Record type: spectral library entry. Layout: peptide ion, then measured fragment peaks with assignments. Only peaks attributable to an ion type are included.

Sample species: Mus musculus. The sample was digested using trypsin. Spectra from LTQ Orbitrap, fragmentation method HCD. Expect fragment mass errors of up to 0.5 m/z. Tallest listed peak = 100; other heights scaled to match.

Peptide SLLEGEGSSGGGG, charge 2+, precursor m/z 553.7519
[133.00, 100] (y2)
[173.15, 90] (a2)
[190.14, 35] (y3)
[201.15, 100] (b2)
[247.15, 30] (y4)
[296.17, 29] (b3-18)
[314.21, 41] (b3)
[316.21, 26] (y5-18)
[334.27, 40] (y5)
[443.31, 35] (b4)
[460.21, 23] (y7-18)
[478.26, 31] (y7)
Confidence in the match: secure